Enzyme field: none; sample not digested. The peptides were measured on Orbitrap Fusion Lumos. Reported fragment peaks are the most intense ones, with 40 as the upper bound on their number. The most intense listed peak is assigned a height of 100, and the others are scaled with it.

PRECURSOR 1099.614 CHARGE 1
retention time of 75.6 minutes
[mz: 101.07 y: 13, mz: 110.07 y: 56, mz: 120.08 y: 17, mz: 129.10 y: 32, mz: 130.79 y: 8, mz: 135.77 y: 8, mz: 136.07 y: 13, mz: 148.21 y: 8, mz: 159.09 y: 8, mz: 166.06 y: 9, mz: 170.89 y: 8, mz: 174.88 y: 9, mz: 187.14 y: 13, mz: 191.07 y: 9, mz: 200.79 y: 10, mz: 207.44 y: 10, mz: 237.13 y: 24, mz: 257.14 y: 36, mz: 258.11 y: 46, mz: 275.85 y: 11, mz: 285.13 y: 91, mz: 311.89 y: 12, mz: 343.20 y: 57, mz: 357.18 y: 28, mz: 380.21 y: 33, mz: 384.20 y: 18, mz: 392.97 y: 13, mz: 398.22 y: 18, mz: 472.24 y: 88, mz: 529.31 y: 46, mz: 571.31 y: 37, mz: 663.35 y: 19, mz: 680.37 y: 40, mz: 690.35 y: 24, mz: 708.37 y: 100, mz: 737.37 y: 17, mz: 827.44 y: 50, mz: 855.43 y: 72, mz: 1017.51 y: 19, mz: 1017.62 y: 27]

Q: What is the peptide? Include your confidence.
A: TLQEVHFLL
Confidence: very strong

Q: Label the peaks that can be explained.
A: 529.31 y4, 343.20 b3, 472.24 b4, 571.31 b5, 708.37 b6, 855.43 b7, 690.35 b6-H2O, 187.14 a2, 680.37 a6, 827.44 a7, 237.13 VH internal, 257.14 HF-CO internal, 258.11 QE internal, 285.13 HF internal, 357.18 QEV internal, 384.20 VHF internal, 398.22 HFL internal, 101.07 imm. Q, 110.07 imm. H, 120.08 imm. F

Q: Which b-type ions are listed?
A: b3, b4, b5, b6 and b7.

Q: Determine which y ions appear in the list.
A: y4.

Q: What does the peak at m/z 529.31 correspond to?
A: The ion observed at m/z 529.31 is y4. It represents the last 4 residues (HFLL), charge 1+.